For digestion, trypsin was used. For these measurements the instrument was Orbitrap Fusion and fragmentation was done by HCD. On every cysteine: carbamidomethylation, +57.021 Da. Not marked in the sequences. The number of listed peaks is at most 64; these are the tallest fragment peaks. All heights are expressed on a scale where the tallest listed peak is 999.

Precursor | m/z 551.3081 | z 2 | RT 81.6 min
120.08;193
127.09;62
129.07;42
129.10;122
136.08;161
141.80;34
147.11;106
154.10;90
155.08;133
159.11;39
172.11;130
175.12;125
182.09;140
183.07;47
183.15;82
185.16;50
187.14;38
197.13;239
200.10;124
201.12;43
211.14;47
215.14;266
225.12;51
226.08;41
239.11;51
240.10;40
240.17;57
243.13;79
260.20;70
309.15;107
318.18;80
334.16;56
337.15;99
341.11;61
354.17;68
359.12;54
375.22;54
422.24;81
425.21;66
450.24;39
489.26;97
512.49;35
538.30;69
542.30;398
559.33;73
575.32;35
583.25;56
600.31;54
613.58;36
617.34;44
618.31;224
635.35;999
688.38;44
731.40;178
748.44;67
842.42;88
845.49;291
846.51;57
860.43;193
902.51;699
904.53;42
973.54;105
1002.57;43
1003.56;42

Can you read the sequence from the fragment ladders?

The precursor has m/z 551.3081 and charge 2+, which gives a neutral mass of 1100.602 Da.

From a start of water plus a proton (19.018), the y ions read from the C-terminal end:
y1 175.12: +156.10 = R
y3 425.21: +250.09 = possibly S + Y (order not shown)
y4 538.30: +113.09 = L/I
y5 635.35: +97.05 = P
y6 748.44: +113.09 = L/I
y7 845.49: +97.05 = P
y8 902.51: +57.02 = G
y9 973.54: +71.03 = A
From the last y ion to the intact peptide (MH+): 128.07 = Q

Sequence with mass gaps: QAGPLPL[250.09]R. Read L as L or I.

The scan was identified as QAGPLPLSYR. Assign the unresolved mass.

Gap 250.09 -> SY (250.095)
The whole peptide comes to 1100.598 Da, against 1100.602 measured.

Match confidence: very strong
Fragment matches:
635.35: y(5)
902.51: y(8)
542.30: precursor-H2O++
845.49: y(7)
731.40: y(6)-NH3
136.08: imm(Y)
182.09: b(2)-H2O
155.08: internal GP
172.11: a(2)
175.12: y(1)
200.10: b(2)
973.54: y(9)
337.15: b(4)-NH3
183.15: internal PL-CO
318.18: y(5)++
538.30: y(4)
748.44: y(6)
425.21: y(3)
127.09: internal GP-CO
239.11: b(3)-H2O
211.14: internal PL
183.07: b(2)-NH3
617.34: y(5)-H2O
201.12: internal LS
129.07: internal AG
240.10: b(3)-NH3
450.24: b(5)-NH3